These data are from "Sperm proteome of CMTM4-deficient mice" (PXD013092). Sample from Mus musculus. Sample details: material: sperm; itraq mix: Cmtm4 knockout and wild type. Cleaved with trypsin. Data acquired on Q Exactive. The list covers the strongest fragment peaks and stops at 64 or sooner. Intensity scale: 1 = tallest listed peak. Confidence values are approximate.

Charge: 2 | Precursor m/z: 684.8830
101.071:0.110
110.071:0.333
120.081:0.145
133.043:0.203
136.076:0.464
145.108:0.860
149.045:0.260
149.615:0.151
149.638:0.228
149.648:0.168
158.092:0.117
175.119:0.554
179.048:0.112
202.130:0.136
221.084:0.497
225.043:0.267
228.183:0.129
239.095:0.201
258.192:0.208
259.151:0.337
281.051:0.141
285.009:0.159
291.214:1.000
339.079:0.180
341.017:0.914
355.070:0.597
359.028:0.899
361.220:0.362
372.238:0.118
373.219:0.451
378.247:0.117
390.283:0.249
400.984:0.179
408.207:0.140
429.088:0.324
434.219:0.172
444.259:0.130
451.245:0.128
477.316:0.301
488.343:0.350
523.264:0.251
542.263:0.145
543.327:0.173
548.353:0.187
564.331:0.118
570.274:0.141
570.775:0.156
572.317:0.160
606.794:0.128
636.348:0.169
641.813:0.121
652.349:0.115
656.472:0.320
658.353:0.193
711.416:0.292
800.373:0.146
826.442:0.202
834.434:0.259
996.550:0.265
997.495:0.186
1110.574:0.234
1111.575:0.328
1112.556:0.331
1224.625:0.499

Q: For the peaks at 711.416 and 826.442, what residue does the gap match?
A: A gap of 115.026 fits aspartate (D), residue mass 115.027.

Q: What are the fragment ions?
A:
y1 +K[iTRAQ4plex] 291.214
y2 +V 390.283
y3 +S 477.316
y4 +A 548.353
y5 +Y 711.416
y6 +D 826.442
y8 +AV 996.550
y9 +N[Deamidated] 1111.575
b1 +[iTRAQ4plex]-I 258.192
b2 +N[Deamidated] 373.219
b3 +A 444.259
b4 +V 543.327
b5 +D 658.353
imm. Y 136.076
cleaved tag 145.108

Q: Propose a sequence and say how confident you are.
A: [iTRAQ4plex]-IN[Deamidated]AVDYASVK[iTRAQ4plex] [0.99]

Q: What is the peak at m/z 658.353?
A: Ion: b5. m/z: 658.353. Corresponds to the first 5 residues (INAVD), charge 1+.

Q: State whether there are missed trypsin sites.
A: No, none.

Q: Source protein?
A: Putative protein-lysine deacylase ABHD14B (Abhd14b, Q8VCR7), residues 142 to 151.

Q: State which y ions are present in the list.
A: y1, y2, y3, y4, y5, y6, y8 and y9.